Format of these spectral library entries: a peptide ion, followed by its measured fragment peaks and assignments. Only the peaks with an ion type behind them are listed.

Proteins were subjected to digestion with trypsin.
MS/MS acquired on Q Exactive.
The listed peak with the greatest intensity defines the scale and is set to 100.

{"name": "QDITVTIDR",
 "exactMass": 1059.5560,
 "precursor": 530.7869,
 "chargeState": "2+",
 "peak_mz": [101.071,173.129,175.119,201.123,216.098,226.082,227.066,244.093,273.120,290.146,504.277,603.346,704.389],
 "ab": [12,19,89,17,14,67,13,39,19,9,78,41,100],
 "assignment": ["a1","internal-TV-CO","y1","internal-TV","a2","b2-H2O","b2-NH3","b2","y2-NH3","y2","y4","y5","y6"]}
Estimated confidence: firm, 99%

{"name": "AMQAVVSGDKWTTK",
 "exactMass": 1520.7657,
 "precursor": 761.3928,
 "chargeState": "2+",
 "peak_mz": [101.071,104.053,129.103,130.087,147.113,171.114,175.090,200.104,203.085,244.131,248.161,260.107,299.172,313.135,331.145,349.208,374.187,402.181,473.253,501.250,535.288,663.379,835.429,922.464,1021.532,1120.597,1191.632],
 "ab": [64,4,34,4,11,7,39,34,37,8,8,8,22,5,100,11,5,55,7,14,32,25,16,79,63,43,17],
 "assignment": ["imm(Q)","imm(M)","y1-H2O","y1-NH3","y1","internal-AV","a2","internal-QA","b2","internal-DK","y2","internal-MQ","internal-QAV","b3-H2O","b3","y3","a4","b4","a5","b5","y4","y5","y7","y8","y9","y10","y11"]}
Estimated confidence: firm, 99%

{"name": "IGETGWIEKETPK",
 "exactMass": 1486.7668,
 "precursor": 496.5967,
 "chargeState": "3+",
 "peak_mz": [101.107,102.055,129.102,130.087,143.118,147.113,159.076,159.092,171.113,187.071,203.103,213.087,215.139,216.115,226.155,231.097,240.134,243.133,244.109,244.165,258.145,270.108,288.120,345.157,345.214,357.193,359.193,369.177,371.231,387.186,422.742,456.245,458.240,474.256,488.235,500.274,584.337,602.352,644.302,650.328,713.381,731.394,826.463,827.452,844.481,1030.567,1087.578,1188.625,1374.685],
 "ab": [6,25,55,10,14,30,49,100,27,46,2,8,2,20,21,3,24,3,39,83,11,12,13,23,27,6,11,7,2,10,3,8,4,10,11,3,9,24,3,2,15,69,5,4,70,23,43,26,13],
 "assignment": ["imm(K)","imm(E)","y1-H2O","y1-NH3","a2","y1","internal-TG","imm(W)","b2","internal-GE","internal-ET-CO","internal-ET-H2O","internal-IE-CO","internal-GW-CO","y2-H2O","internal-ET","internal-EK-H2O","internal-IE","internal-GW","y2","internal-EK","internal-GET-H2O","internal-GET","internal-TGW","y3","y6-H2O++","internal-KET","internal-EKE-H2O","internal-IEK","internal-EKE","y7++","y4-H2O","internal-TGWI","y4","internal-EKET","internal-IEKE","y5-H2O","y5","b6","y11-H2O++","y6-H2O","y6","y7-H2O","y7-NH3","y7","y8","y9","y10","y12"]}
Estimated confidence: firm, 99%